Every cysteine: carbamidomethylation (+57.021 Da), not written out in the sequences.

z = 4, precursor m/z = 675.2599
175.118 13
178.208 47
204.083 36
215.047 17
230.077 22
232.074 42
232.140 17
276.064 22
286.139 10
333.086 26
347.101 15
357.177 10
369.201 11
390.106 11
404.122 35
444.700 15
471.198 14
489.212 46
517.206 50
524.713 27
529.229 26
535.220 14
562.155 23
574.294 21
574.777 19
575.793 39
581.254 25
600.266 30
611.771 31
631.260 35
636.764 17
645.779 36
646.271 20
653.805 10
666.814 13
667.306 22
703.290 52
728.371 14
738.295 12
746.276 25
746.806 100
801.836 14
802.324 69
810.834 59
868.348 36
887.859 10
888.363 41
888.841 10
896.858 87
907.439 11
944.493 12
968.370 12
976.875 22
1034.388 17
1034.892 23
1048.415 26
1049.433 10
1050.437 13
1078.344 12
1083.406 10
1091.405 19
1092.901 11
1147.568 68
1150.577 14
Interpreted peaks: y12++ = 746.806 | y15++ = 896.858 | y13-NH3++ = 802.324 | y13++ = 810.834 | y11++ = 703.290 | b5 = 517.206 | a5 = 489.212 | b2 = 232.074 | y10++ = 645.779 | y14++ = 868.348 | b4 = 404.122 | y5 = 600.266 | y8++ = 524.713 | y8 = 1048.415 | int. CDG = 333.086 | y4 = 529.229 | y9++ = 581.254 | b7 = 746.276 | y17++ 13C = 1034.892 | int. CD = 276.064 | y16++ = 976.875 | int. ND = 230.077 | y18++ = 1091.405 | y2 = 232.140 | y17++ = 1034.388 | y7++ = 444.700 | b3 = 347.101 | y13-H2O++ = 801.836 | y1 = 175.118 | b10 = 1078.344 | y12-NH3++ = 738.295 | y16-NH3++ = 968.370 | int. NDC = 390.106 | y3 = 369.201 | y15-H2O++ = 887.859 | int. DGI = 286.139
ID: ACDGINDCGDQSDELCCKACHGR
How sure: 99%
PTMs: only the fixed ones
Precursor mass error: +0.4 ppm
Explained intensity: 64%
Backbone bonds with an ion: 20 of 22
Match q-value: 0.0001

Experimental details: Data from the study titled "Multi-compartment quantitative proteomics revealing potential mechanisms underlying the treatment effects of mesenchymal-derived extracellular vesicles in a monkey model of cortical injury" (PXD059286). Organism of origin: Macaca mulatta. Conditions of this sample: material: depleted plasma; health: cortical injury of primary motor cortex; time: 14 days after injury (before second infusion). Peptides were produced with trypsin as the protease. Which instrument and fragmentation? Orbitrap Fusion Lumos and HCD.